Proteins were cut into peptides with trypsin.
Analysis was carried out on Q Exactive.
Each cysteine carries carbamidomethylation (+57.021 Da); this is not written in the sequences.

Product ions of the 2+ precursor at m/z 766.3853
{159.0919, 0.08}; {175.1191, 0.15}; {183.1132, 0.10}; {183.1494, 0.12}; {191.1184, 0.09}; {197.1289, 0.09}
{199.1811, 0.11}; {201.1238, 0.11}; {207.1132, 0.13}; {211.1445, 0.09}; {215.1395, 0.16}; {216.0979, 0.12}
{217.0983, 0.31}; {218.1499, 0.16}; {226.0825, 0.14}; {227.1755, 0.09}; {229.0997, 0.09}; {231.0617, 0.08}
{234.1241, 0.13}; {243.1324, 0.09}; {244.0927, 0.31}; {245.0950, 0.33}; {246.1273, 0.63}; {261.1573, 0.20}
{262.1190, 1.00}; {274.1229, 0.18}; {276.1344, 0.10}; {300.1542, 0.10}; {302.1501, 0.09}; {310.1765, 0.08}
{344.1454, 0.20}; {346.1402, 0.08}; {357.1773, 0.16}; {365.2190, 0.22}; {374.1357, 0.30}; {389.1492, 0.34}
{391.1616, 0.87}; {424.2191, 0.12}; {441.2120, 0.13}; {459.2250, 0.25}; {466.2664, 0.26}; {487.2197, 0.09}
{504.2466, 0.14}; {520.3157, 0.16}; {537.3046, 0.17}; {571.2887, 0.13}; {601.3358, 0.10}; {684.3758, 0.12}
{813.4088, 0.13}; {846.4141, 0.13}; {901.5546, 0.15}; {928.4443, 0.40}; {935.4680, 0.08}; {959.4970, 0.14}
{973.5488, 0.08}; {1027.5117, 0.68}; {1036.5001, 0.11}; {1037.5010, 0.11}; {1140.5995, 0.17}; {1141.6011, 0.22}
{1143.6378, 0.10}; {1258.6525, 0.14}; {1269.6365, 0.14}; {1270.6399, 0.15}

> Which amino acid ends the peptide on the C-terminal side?
K (lysine).

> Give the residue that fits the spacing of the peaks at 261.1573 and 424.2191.
The difference is 163.0618, which corresponds to tyrosine (Y), residue mass 163.0633.

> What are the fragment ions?
ion	m/z
a2	246.1273
y2	261.1573
b2	274.1229
b3	389.1492
y3	424.2191
y4	571.2887
y6	846.4141
y7	959.4970
y9	1143.6378
y10	1258.6525

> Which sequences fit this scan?
CLDALLFQFYNK (confidence 0.99)

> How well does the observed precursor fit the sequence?
That is an error of +1.3 ppm, since the calculated m/z is 766.3843.

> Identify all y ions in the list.
y2, y3, y4, y6, y7, y9 and y10.